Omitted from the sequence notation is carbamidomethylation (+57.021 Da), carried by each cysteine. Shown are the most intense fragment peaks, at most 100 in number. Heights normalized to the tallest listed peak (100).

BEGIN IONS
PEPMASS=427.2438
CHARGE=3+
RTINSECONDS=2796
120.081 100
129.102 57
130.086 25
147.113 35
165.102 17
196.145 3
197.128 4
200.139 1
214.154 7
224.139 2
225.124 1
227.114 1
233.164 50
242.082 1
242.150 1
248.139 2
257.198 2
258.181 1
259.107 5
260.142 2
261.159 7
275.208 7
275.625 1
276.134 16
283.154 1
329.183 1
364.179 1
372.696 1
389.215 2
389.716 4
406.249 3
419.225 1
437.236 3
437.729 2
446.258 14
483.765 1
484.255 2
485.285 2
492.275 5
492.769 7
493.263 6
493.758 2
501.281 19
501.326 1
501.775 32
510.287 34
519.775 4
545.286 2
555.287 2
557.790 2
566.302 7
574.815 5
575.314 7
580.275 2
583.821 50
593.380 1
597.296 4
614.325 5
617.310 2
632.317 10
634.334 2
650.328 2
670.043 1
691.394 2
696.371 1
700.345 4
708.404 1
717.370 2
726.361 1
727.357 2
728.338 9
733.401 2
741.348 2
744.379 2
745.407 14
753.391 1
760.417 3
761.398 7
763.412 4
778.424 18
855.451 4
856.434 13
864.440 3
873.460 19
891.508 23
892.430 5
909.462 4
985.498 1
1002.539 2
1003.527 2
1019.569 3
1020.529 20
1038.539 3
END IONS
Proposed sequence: LFQLSREMKK
Confidence: almost certain, 98%
Chemical formula: C57H98N16O15S | Theoretical neutral mass: 1278.7118 Da | Matched intensity: 70% | Cleavages seen: 8 of 9 | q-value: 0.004 | Organism: Trichoplusia ni | Residues the ladder does not order: R6-E7
What each peak is: 147.113 y1 | 275.208 y2 | 406.249 y3 | 691.394 y5 | 778.424 y6 | 389.716 y6++ | 891.508 y7 | 446.258 y7++ | 1019.569 y8 | 510.287 y8++ | 583.821 y9++ | 261.159 b2 | 389.215 b3 | 129.102 y1-H2O | 130.086 y1-NH3 | 257.198 y2-H2O | 258.181 y2-NH3 | 760.417 y6-H2O | 761.398 y6-NH3 | 1002.539 y8-NH3 | 501.281 y8-H2O++ | 501.775 y8-NH3++ | 574.815 y9-H2O++ | 575.314 y9-NH3++ | 233.164 a2 | 214.154 internal QL-CO | 242.150 internal QL | 248.139 internal FQ-CO | 260.142 internal MK | 276.134 internal FQ | 329.183 internal QLS | 485.285 internal QLSR | 545.286 internal REMK | 120.081 immonium F

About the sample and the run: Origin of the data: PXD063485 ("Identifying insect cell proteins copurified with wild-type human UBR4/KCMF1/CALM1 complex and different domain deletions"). Sample species: Trichoplusia ni. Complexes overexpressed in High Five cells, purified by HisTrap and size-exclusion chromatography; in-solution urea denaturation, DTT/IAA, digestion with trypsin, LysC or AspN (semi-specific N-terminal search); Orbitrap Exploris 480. Sample details: strain: High Five cells; material: purified recombinant human UBR4/KCMF1/CALM1 complex with copurified insect proteins; extract: HisTrap affinity and size-exclusion purification. Proteins were proteolysed with trypsin. MS2 spectra: HCD, acquired on Orbitrap Exploris 480.